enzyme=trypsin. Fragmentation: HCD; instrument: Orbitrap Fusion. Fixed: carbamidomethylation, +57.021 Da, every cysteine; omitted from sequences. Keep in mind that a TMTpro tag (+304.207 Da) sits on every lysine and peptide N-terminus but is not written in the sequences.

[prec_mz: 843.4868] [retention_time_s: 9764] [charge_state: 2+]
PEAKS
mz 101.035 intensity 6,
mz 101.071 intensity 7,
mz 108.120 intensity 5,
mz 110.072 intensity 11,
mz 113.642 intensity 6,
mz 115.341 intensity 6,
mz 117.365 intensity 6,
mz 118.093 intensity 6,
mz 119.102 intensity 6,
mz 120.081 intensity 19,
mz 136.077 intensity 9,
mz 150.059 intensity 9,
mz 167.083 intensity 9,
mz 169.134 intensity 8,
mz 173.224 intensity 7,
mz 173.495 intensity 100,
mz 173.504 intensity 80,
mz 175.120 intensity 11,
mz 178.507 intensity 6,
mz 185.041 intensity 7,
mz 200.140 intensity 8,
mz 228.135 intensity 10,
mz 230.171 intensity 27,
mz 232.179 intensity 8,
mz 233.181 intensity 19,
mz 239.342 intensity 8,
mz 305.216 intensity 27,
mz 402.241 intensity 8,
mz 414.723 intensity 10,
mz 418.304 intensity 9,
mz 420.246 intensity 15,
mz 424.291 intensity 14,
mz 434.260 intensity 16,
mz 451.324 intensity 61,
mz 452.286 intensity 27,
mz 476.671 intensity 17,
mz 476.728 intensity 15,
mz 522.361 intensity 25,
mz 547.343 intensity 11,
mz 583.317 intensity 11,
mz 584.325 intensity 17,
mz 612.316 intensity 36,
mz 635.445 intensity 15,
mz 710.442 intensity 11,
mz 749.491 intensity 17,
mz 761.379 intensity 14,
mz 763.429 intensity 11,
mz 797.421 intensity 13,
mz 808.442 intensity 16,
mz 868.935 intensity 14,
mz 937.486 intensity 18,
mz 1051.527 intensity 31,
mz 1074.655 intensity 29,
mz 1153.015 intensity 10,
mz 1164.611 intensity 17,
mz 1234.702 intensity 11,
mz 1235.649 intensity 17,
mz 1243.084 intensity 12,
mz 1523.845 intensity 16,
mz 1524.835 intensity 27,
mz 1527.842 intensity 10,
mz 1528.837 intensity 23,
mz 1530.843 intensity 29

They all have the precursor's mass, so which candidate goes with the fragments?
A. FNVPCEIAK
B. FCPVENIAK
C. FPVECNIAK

B: FCPVENIAK. The number of matched b and y ions is 8 for A, 12 for B and 10 for C.

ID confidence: fairly confident
Annotated peaks: 120.081 -> imm. F; 305.216 -> tag ion; 424.291 -> a(1); 451.324 -> y(1); 452.286 -> b(1); 522.361 -> y(2); 584.325 -> a(2); 612.316 -> b(2); 635.445 -> y(3); 749.491 -> y(4); 808.442 -> b(4); 937.486 -> b(5); 1051.527 -> b(6); 1074.655 -> y(7); 1164.611 -> b(7); 1235.649 -> b(8)